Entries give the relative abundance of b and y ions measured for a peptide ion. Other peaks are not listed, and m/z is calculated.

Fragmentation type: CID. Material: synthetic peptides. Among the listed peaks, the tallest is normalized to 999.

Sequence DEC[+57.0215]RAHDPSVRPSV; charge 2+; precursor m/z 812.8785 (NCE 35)
245.077:1 "b2"
302.171:2 "y3"
371.216:1 "y7 2+"
405.107:1 "b3"
428.730:1 "y8 2+"
442.669:1 "b7 2+"
458.272:5 "y4"
497.259:1 "y9 2+"
532.778:2 "y10 2+"
534.712:1 "b9 2+"
557.341:2 "y5"
561.209:11 "b4"
584.246:1 "b10 2+"
632.246:9 "b5"
644.373:2 "y6"
662.297:18 "b11 2+"
690.844:113 "y12 2+"
741.425:999 "y7"
755.365:116 "y13 2+"
769.305:76 "b6"
856.452:11 "y8"
884.332:903 "b7"
981.384:1 "b8"
993.511:9 "y9"
1064.548:9 "y10"
1068.416:1 "b9"
1167.485:3 "b10"
1220.649:1 "y11"
1323.586:1 "b11"
1380.680:1 "y12"

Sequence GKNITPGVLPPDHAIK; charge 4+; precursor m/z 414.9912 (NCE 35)
147.113:5 "y1"
166.121:1 "y3 2+"
186.124:5 "b2"
195.111:1 "y5 3+"
207.129:1 "b4 2+"
234.650:44 "y4 2+"
257.653:201 "b5 2+"
259.813:4 "y7 3+"
292.164:15 "y5 2+"
297.508:36 "y8 3+"
300.167:4 "b3"
306.179:15 "b6 2+"
330.531:10 "y9 3+"
331.234:2 "y3"
334.690:6 "b7 2+"
349.538:1 "y10 3+"
381.889:999 "y11 3+"
384.224:46 "b8 2+"
389.216:160 "y7 2+"
440.766:61 "b9 2+"
445.758:53 "y8 2+"
453.266:4 "y13 3+"
466.589:5 "b14 3+"
468.293:10 "y4"
489.293:3 "b10 2+"
491.280:16 "y14 3+"
495.293:14 "y9 2+"
514.298:167 "b5"
523.803:37 "y10 2+"
572.330:824 "y11 2+"
595.332:3 "b12 2+"
611.351:1 "b6"
622.854:1 "y12 2+"
668.373:5 "b7"
679.396:1 "y13 2+"
680.373:7 "y6"
767.441:9 "b8"
777.425:13 "y7"
880.525:1 "b9"
890.509:1 "y8"

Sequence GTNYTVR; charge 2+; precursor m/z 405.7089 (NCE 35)
159.076:239 "b2"
175.119:96 "y1"
269.653:2 "y4 2+"
273.119:86 "b3"
274.187:174 "y2"
326.674:562 "y5 2+"
375.235:931 "y3"
377.198:68 "y6 2+"
436.183:250 "b4"
537.230:69 "b5"
538.298:563 "y4"
636.299:82 "b6"
652.341:999 "y5"
753.389:1 "y6"

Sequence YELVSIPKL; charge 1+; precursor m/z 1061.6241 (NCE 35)
357.250:999 "y3"
406.197:746 "b3"
470.334:216 "y4"
505.266:284 "b4"
557.366:513 "y5"
592.298:311 "b5"
656.434:184 "y6"
705.382:608 "b6"
769.518:714 "y7"
802.435:36 "b7"
898.561:8 "y8"
930.529:867 "b8"

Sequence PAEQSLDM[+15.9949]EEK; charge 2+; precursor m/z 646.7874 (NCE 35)
276.155:274 "y2"
298.140:347 "b3"
334.134:18 "y5 2+"
405.198:130 "y3"
426.198:520 "b4"
434.192:173 "y7 2+"
498.221:204 "y8 2+"
513.230:240 "b5"
552.233:677 "y4"
562.742:83 "y9 2+"
598.261:239 "y10 2+"
626.314:277 "b6"
667.260:647 "y5"
741.341:455 "b7"
780.344:403 "y6"
867.376:999 "y7"
888.377:119 "b8"
995.435:429 "y8"
1017.419:562 "b9"
1124.478:765 "y9"
1146.462:376 "b10"
1195.515:289 "y10"

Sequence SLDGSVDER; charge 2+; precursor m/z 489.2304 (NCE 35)
175.119:15 "y1"
201.123:247 "b2"
303.148:1 "y5 2+"
304.162:110 "y2"
316.150:128 "b3"
331.659:2 "y6 2+"
373.172:24 "b4"
389.172:45 "y7 2+"
419.188:106 "y3"
445.714:21 "y8 2+"
460.204:40 "b5"
518.257:115 "y4"
559.272:26 "b6"
605.289:64 "y5"
662.310:234 "y6"
674.299:69 "b7"
777.337:999 "y7"
803.342:9 "b8"
890.421:1 "y8"

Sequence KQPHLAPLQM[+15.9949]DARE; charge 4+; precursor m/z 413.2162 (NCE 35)
129.084:29 "b2 2+"
148.060:28 "y1"
188.103:2 "y3 2+"
202.124:1 "b5 3+"
246.140:10 "b4 2+"
257.161:6 "b2"
258.154:6 "b7 3+"
295.848:20 "b8 3+"
302.682:12 "b5 2+"
304.162:44 "y2"
319.134:237 "y5 2+"
338.535:610 "b9 3+"
354.214:14 "b3"
375.199:210 "y3"
383.163:53 "y6 2+"
386.727:176 "b7 2+"
387.546:999 "b10 3+"
425.889:133 "b11 3+"
432.884:12 "y11 3+"
439.705:8 "y7 2+"
443.269:599 "b8 2+"
449.568:23 "b12 3+"
465.235:4 "y12 3+"
488.232:29 "y8 2+"
490.226:545 "y4"
491.272:135 "b4"
501.601:110 "b13 3+"
507.298:481 "b9 2+"
507.921:404 "y13 3+"
523.750:9 "y9 2+"
580.816:22 "b10 2+"
604.357:4 "b5"
637.261:427 "y5"
638.329:156 "b11 2+"
673.848:1 "b12 2+"
675.394:18 "b6"
697.348:2 "y12 2+"
765.320:4 "y6"
772.446:1 "b7"
885.531:1 "b8"
975.456:1 "y8"

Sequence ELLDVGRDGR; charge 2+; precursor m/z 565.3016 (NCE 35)
175.119:35 "y1"
232.140:734 "y2"
243.134:121 "b2"
330.183:898 "y6 2+"
347.167:55 "y3"
356.218:22 "b3"
387.696:44 "y7 2+"
392.222:14 "b7 2+"
449.735:1 "b8 2+"
471.245:65 "b4"
478.246:11 "b9 2+"
500.780:332 "y9 2+"
503.268:16 "y4"
570.313:7 "b5"
627.335:6 "b6"
659.358:216 "y6"
774.385:25 "y7"
783.436:35 "b7"
887.469:270 "y8"
898.463:999 "b8"
955.484:40 "b9"
1000.553:2 "y9"

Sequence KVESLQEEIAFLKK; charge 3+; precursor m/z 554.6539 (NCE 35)
194.650:1 "y3 2+"
228.171:21 "b2"
268.184:13 "y4 2+"
275.208:48 "y2"
279.168:4 "b5 2+"
303.702:30 "y5 2+"
343.198:19 "b6 2+"
357.213:66 "b3"
360.244:125 "y6 2+"
388.292:80 "y3"
407.719:44 "b7 2+"
424.766:81 "y7 2+"
444.245:35 "b4"
472.240:61 "b8 2+"
489.287:79 "y8 2+"
528.782:30 "b9 2+"
535.360:384 "y4"
553.316:1 "y9 2+"
557.329:80 "b5"
564.301:15 "b10 2+"
606.397:678 "y5"
609.858:40 "y10 2+"
637.835:24 "b11 2+"
653.374:268 "y11 2+"
685.388:173 "b6"
694.377:12 "b12 2+"
717.896:999 "y12 2+"
719.481:506 "y6"
758.424:90 "b13 2+"
767.430:990 "y13 2+"
814.430:133 "b7"
848.524:190 "y7"
943.473:253 "b8"
977.567:180 "y8"
1056.557:34 "b9"
1105.625:20 "y9"
1127.594:28 "b10"
1218.709:2 "y10"
1274.663:24 "b11"
1305.741:7 "y11"
1387.747:42 "b12"
1434.784:1 "y12"

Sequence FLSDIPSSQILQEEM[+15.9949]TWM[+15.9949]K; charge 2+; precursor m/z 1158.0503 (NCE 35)
348.192:4 "b3"
463.219:107 "b4"
480.228:33 "y3"
576.303:153 "b5"
581.275:55 "y4"
673.356:7 "b6"
728.311:67 "y5"
734.844:9 "y11 2+"
760.388:7 "b7"
778.360:4 "y12 2+"
821.876:6 "y13 2+"
847.420:22 "b8"
857.353:127 "y6"
870.403:674 "y14 2+"
926.945:198 "y15 2+"
975.478:70 "b9"
984.458:23 "y16 2+"
986.396:256 "y7"
1027.974:53 "y17 2+"
1088.562:147 "b10"
1114.454:220 "y8"
1201.646:81 "b11"
1227.538:346 "y9"
1329.705:99 "b12"
1340.622:147 "y10"
1458.747:66 "b13"
1468.681:62 "y11"
1555.713:75 "y12"
1587.790:35 "b14"
1642.745:50 "y13"
1734.825:32 "b15"
1739.798:999 "y14"
1835.873:25 "b16"
1852.882:14 "y15"
1967.909:3 "y16"